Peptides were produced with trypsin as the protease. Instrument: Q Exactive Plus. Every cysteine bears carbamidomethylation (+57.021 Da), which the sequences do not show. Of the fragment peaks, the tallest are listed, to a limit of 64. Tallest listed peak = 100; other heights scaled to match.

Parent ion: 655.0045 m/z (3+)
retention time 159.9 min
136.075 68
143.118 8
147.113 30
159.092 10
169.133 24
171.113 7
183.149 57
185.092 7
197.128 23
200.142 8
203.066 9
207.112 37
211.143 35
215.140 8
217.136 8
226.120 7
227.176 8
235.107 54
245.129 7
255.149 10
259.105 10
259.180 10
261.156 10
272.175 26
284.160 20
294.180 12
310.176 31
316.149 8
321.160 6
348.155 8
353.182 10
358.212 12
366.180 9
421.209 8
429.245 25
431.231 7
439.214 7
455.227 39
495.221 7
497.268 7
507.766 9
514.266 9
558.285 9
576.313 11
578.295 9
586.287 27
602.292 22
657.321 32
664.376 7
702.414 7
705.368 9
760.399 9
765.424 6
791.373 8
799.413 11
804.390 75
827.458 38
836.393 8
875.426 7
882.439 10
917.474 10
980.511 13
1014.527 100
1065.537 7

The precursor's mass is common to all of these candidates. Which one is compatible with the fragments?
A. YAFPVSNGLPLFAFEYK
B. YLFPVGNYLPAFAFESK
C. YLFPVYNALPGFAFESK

A (YAFPVSNGLPLFAFEYK). Matches among the b and y ions: 12 for A, 2 for B and 2 for C.

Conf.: almost certain, 99%
Identified fragments: 1014.53 = y8 | 804.39 = y6 | 136.08 = imm Y | 183.15 = internal-LP-CO | 235.11 = b2 | 455.23 = internal-PVSNG | 207.11 = a2 | 211.14 = internal-LP | 657.32 = y5 | 310.18 = y2 | 147.11 = y1 | 586.29 = y4 | 429.25 = internal-PLFA | 169.13 = internal-PV-CO | 197.13 = internal-PV | 284.16 = internal-PVS | 358.21 = internal-PLF | 576.31 = internal-PLFAF | 259.11 = internal-SNG | 917.47 = y7 | 507.77 = y8 2+ | 578.30 = b5 | 366.18 = internal-FAF | 348.16 = internal-AFE | 143.12 = internal-GL-CO | 421.21 = y3-H2O | 836.39 = b8 | 245.13 = internal-FP | 439.21 = y3 | 495.22 = internal-FAFE | 171.11 = internal-GL